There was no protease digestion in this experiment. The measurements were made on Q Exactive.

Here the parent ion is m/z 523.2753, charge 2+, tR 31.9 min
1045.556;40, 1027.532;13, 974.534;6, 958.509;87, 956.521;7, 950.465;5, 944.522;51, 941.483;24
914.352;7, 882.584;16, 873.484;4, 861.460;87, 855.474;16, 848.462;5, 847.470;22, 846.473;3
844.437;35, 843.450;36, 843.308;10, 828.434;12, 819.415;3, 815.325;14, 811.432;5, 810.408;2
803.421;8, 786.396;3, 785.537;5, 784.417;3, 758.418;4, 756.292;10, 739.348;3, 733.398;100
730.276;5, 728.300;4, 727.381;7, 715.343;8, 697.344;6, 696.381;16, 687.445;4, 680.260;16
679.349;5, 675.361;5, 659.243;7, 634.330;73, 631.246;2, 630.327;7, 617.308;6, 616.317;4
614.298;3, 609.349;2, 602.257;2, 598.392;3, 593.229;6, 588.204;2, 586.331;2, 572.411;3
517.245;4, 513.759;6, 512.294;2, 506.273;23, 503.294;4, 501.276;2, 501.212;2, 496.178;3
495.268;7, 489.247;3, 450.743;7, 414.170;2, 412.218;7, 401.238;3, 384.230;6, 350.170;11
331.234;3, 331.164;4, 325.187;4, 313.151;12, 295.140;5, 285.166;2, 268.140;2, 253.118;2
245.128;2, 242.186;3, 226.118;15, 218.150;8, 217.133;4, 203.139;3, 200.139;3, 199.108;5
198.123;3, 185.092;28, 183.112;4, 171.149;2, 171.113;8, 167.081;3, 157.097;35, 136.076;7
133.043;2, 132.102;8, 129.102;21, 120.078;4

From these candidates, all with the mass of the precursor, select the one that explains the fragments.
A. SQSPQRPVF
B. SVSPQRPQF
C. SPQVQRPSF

Candidate C, SPQVQRPSF. Compare the matched b and y ions: 1 for A, 2 for B and 11 for C.

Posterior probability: 99%
Matched peaks:
120.078 → F immonium
157.097 → a2
167.081 → b2-H2O
185.092 → b2
198.123 → internal-PQ-CO
226.118 → internal-PQ
245.128 → y4-NH3(2+)
253.118 → y2
285.166 → internal-QR
295.140 → b3-H2O
313.151 → b3
325.187 → internal-PQV
350.170 → y3
412.218 → b4
489.247 → y4-NH3
506.273 → y4
512.294 → internal-QVQR
609.349 → internal-PQVQR
616.317 → y5-H2O
617.308 → y5-NH3
634.330 → y5
679.349 → b6-NH3
696.381 → b6
733.398 → y6
843.450 → y7-H2O
844.437 → y7-NH3
861.460 → y7
941.483 → y8-NH3
958.509 → y8